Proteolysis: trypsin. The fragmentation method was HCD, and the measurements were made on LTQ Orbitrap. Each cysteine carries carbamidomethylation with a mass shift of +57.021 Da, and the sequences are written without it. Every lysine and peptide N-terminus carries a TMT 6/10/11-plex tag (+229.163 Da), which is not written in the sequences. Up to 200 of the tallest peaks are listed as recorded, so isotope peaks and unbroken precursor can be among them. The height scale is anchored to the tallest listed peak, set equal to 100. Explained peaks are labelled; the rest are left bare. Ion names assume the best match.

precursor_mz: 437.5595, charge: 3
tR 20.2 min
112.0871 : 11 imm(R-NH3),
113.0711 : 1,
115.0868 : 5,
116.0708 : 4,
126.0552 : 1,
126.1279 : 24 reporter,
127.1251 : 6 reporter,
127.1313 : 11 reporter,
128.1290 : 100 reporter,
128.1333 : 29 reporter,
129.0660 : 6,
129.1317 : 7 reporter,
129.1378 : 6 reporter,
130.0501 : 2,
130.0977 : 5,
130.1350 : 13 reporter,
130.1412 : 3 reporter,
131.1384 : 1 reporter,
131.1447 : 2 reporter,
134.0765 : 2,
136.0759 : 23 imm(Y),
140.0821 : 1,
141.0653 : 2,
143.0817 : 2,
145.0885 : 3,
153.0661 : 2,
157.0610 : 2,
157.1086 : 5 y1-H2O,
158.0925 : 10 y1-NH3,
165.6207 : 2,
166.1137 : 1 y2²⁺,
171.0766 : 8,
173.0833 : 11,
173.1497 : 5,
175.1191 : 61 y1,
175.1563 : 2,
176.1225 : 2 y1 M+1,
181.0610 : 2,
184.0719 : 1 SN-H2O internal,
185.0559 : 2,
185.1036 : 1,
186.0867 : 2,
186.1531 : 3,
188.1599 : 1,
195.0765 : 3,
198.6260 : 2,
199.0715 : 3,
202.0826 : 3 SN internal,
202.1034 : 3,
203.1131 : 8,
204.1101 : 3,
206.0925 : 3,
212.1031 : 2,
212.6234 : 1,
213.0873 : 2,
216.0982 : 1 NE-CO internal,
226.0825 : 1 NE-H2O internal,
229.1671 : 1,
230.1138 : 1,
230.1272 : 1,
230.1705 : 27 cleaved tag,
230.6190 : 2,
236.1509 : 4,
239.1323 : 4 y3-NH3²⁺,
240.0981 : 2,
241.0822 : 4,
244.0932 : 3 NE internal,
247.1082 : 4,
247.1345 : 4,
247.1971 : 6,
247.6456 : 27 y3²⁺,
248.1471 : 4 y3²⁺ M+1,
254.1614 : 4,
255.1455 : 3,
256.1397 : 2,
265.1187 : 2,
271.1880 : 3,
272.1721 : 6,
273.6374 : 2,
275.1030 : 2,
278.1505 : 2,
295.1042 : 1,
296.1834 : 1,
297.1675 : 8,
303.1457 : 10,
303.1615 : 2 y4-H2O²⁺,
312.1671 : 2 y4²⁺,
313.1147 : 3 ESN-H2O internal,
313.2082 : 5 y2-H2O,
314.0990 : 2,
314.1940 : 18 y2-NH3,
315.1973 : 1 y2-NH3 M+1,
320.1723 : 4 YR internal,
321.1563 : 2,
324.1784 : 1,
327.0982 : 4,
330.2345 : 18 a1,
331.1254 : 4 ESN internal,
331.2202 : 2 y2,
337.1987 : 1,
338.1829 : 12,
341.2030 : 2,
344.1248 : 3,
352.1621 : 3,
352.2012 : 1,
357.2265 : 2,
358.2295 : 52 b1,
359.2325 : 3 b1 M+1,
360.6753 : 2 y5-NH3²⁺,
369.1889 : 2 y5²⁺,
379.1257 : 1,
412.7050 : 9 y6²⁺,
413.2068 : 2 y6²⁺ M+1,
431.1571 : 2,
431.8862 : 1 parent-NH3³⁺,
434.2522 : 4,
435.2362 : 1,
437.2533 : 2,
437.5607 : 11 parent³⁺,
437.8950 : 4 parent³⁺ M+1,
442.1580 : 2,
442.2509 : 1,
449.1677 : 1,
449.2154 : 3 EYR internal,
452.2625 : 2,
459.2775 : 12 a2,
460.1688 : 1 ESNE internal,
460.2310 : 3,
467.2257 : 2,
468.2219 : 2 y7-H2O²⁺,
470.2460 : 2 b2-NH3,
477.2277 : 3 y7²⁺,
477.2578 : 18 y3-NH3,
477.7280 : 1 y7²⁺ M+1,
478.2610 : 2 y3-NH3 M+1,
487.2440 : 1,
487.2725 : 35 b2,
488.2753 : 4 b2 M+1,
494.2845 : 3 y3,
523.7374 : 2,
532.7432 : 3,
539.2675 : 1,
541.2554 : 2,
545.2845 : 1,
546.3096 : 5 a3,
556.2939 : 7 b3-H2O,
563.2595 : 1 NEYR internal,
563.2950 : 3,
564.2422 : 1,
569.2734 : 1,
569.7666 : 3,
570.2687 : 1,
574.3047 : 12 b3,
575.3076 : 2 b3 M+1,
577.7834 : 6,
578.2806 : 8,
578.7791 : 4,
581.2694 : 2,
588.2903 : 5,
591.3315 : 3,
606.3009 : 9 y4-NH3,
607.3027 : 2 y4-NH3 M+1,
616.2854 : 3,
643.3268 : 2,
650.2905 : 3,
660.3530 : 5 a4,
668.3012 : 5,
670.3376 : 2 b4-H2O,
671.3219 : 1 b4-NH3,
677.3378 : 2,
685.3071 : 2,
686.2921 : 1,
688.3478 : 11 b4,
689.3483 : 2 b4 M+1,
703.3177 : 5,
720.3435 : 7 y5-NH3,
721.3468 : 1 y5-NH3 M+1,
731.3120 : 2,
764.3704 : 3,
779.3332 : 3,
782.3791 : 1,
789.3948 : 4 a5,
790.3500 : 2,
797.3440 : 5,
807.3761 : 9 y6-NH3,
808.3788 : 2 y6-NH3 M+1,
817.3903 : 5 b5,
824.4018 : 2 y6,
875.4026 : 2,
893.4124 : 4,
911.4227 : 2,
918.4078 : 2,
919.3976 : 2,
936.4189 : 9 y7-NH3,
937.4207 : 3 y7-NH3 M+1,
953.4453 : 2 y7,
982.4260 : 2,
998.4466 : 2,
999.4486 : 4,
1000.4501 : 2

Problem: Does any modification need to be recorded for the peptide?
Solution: No, there is none to report.

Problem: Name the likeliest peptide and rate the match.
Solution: QESNEYRR
Confidence: very high
Other contenders: none close